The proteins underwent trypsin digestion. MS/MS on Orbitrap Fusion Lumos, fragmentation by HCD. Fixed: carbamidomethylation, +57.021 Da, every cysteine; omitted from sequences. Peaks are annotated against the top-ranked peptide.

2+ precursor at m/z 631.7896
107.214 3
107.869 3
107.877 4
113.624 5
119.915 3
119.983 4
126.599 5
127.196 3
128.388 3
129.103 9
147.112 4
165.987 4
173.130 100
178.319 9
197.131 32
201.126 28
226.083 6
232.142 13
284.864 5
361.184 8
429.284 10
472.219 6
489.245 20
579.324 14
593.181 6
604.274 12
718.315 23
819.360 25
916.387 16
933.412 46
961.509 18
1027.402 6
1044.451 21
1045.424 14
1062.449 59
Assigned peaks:
a2	173.13
b2	201.13
y2	232.14
y3	361.18
y4-NH3	472.22
y4	489.25
y5	604.27
y6	718.32
y7	819.36
y8-NH3	916.39
y8	933.41
y9-H2O	1044.45
y9-NH3	1045.42
y9	1062.45
Peptide candidates:
1) SIENTNDQEGR (99%)
Modifications: none | Intensity explained: 72% | Backbone bonds with an ion: 8 of 10 | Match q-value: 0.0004 | Residues the ladder does not order: S1-I2, G10-R11